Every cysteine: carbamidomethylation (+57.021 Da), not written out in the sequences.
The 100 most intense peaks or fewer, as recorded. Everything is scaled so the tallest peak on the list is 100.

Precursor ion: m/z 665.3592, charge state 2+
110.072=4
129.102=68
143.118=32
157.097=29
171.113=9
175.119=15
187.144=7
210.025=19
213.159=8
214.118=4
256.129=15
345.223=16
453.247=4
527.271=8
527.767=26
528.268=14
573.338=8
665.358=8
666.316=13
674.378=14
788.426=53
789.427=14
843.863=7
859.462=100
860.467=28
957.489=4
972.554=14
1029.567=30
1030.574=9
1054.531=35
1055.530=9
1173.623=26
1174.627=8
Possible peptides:
- GVGSGLANTEVGLR, 99%
Elemental formula: C55H96N18O20
Calculated mass: 1328.7048 Da
Mass error: -0.7 ppm
Explained intensity: 74%
Bond coverage: 10 of 13
Species: Pseudomonas putida
Neutral mass: 1328.704 Da
Order taken from the database: G1-V2, E10-V11, G12-L13
Peak labels:
859.462	y8
129.102	a2
788.426	y7
143.118	internal-GL-CO
1029.567	y10
157.097	b2
860.467	y8 isotope
1173.623	y12
345.223	y3
175.119	y1
674.378	y6
789.427	y7 isotope
972.554	y9
171.113	internal-GL
1030.574	y10 isotope
573.338	y5
1174.627	y12 isotope
665.358	precursor++
453.247	b6-H2O
214.118	b3

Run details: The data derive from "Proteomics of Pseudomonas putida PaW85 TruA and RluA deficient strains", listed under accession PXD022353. The sample analysed here came from Pseudomonas putida KT2440. The digest was prepared with trypsin. Instrument of acquisition: LTQ Orbitrap XL.